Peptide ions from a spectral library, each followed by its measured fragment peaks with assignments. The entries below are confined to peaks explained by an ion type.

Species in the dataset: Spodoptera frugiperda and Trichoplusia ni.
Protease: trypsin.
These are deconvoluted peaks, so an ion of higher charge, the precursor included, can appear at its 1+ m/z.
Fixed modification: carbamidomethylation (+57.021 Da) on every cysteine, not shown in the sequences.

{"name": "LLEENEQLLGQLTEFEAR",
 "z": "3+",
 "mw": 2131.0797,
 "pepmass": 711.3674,
 "peakList": [[120.081,2,"imm. F"],[175.119,7,"y1"],[186.087,9,"GQ internal"],[199.181,34,"a2"],[215.139,1,"LT internal"],[227.176,27,"b2"],[231.098,3,"TE internal"],[242.151,2,"QL internal"],[243.134,3,"LE internal"],[244.094,3,"EN internal"],[246.156,15,"y2"],[299.172,7,"LGQ internal"],[355.125,5,"EEN-H2O internal"],[356.219,3,"b3"],[373.137,3,"EEN internal"],[375.200,5,"y3"],[502.182,3,"EENE internal"],[522.267,28,"y4"],[582.279,3,"b5-NH3"],[599.308,4,"b5"],[633.300,3,"y5-H2O"],[651.310,32,"y5"],[728.346,9,"b6"],[734.353,4,"y6-H2O"],[752.358,100,"y6"],[838.399,3,"b7-H2O"],[839.383,14,"b7-NH3"],[847.426,5,"y7-H2O"],[856.406,37,"b7"],[865.442,55,"y7"],[952.466,14,"b8-NH3"],[969.492,28,"b8"],[993.503,17,"y8"],[1033.502,24,"y9-NH3"],[1050.523,89,"y9"],[1146.580,4,"y10-NH3"],[1163.610,25,"y10"],[1276.693,4,"y11"]]}
Certainty: 99%

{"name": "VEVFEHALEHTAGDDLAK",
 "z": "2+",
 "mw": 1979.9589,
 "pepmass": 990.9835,
 "peakList": [[129.102,8,"y1-H2O"],[147.112,14,"y1"],[185.128,14,"AL internal"],[201.124,10,"a2"],[218.151,18,"y2"],[229.118,100,"b2"],[243.135,12,"LE internal"],[300.157,20,"DLA internal"],[328.187,44,"b3"],[331.234,20,"y3"],[446.257,14,"y4"],[451.230,10,"EHAL internal"],[561.283,14,"y5"],[618.307,42,"y6"],[682.341,34,"b12^2+"],[689.345,83,"y7"],[741.356,43,"b6"],[790.394,21,"y8"],[812.398,42,"b7"],[825.873,88,"b15^2+"],[909.453,13,"y9-H2O"],[925.482,34,"b8"],[927.454,40,"y9"],[981.997,15,"precursor-H2O^2+"],[1054.523,41,"b9"],[1056.497,38,"y10"],[1169.575,38,"y11"],[1191.573,13,"b10"],[1222.585,13,"y12-H2O"],[1240.621,89,"y12"],[1377.675,50,"y13"],[1650.716,20,"b15"]]}
Certainty: 99%